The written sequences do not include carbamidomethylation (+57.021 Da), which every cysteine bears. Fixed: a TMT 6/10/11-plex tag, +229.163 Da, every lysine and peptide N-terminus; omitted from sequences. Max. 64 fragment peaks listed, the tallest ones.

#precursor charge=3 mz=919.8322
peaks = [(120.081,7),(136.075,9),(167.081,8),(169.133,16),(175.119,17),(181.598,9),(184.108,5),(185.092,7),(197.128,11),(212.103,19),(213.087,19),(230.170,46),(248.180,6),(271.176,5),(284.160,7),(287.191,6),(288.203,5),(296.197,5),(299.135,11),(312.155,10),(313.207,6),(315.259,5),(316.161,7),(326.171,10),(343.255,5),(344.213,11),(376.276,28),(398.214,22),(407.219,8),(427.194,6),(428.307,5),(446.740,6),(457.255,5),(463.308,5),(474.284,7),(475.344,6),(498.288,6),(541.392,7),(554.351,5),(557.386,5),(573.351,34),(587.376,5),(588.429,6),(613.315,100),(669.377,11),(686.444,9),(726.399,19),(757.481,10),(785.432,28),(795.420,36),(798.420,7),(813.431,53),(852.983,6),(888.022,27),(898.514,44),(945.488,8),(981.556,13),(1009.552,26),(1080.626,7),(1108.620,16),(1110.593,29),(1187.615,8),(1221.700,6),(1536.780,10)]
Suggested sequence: GGPGDISPVVLPNSQPDLPDVWLR (0.99)
Chemical formula: C122[13C]4H198N31[15N]O37 | Calculated mass: 2756.4700 Da | Error: +1.7 ppm | Intensity explained: 73% | Backbone bonds with an ion: 16 of 23 | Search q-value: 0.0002 | Stretches of unproven order: P3-G4, P8-V9, P12-Q15, P16-D17, P19-D20
What each peak is: y(1) (175.119); y(2) (288.203); y(3) (474.284); y(4) (573.351); y(6) (785.432); y(7) (898.514); y(9) (1110.593); y(13) (1536.780); b(1) (287.191); b(2) (344.213); b(4) (498.288); b(5) (613.315); b(6) (726.399); b(7) (813.431); b(9) (1009.552); b(10) (1108.620); b(11) (1221.700); y(2)-NH3 (271.176); y(3)-NH3 (457.255); b(7)-H2O (795.420); a(9) (981.556); a(10) (1080.626); int SP-H2O (167.081); int PV-CO (169.133); int PN-CO (184.108); int SP (185.092); int PV (197.128); int PN (212.103); int PD (213.087); int SPV (284.160); int PVV (296.197); int PNS (299.135); int PDV (312.155); int PDL (326.171); int PNSQ (427.194); cleaved tag (230.170)

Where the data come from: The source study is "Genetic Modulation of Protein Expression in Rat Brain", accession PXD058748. The biological source of the sample is Rattus norvegicus. Digestion was done with trypsin. Instrument = Orbitrap Fusion; fragmentation = HCD.